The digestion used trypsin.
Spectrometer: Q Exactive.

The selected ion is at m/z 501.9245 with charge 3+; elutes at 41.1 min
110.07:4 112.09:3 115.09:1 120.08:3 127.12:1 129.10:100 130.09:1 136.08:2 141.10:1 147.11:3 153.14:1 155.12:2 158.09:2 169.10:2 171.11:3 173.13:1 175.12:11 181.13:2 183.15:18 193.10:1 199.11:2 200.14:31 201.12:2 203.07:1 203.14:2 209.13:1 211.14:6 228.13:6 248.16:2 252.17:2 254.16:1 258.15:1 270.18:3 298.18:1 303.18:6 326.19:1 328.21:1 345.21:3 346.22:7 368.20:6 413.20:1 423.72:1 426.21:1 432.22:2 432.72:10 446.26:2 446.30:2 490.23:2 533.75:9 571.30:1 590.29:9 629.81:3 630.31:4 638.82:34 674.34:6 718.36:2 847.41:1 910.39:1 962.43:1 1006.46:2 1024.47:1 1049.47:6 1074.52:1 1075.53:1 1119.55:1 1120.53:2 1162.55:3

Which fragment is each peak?
112.09	Imm-R-17
120.08	Imm-F
129.10	a1
141.10	int. AP-28
158.09	y1-17
169.10	int. AP
173.13	int. LS-28
175.12	y1
183.15	int. PL-28
200.14	a2
201.12	int. LS
203.07	int. SD
211.14	int. PL
228.13	b2
298.18	int. PLS
303.18	y3
368.20	y6(2+)
413.20	int. PLSD
423.72	y7-18(2+)
426.21	y11(3+)
432.22	y4
432.72	y7(2+)
490.23	y8(2+)
533.75	y9(2+)
571.30	y5-17
590.29	y10(2+)
629.81	b11(2+)
630.31	y11-17(2+)
638.82	y11(2+)
674.34	y12(2+)
718.36	y6-17
847.41	y7-17
962.43	y8-17
1049.47	y9-17
1162.55	y10-17

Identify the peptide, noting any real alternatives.
[Carbamidomethyl]-VAPLSDEFREGAR, very likely